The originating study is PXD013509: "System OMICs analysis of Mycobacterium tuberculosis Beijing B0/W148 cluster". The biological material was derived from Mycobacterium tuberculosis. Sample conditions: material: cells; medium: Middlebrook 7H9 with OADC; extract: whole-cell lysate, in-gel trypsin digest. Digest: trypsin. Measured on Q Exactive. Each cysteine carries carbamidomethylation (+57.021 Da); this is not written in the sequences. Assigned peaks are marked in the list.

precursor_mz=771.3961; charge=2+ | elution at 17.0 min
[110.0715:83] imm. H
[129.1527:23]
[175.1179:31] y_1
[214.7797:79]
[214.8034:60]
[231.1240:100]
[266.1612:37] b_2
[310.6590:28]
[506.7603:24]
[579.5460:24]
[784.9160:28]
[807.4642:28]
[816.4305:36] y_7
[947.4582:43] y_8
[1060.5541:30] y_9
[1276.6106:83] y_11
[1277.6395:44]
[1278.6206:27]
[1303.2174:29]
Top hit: KHSEIMGTINQQR - probable, 90%
Chemical formula: C63H108N22O21S
Bond coverage: 5 of 12
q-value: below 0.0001
Protein match: Cell wall synthesis protein Wag31 (wag31, P9WMU1)
Protein's organism: Mycobacterium tuberculosis
Neutral mass: 1540.778 Da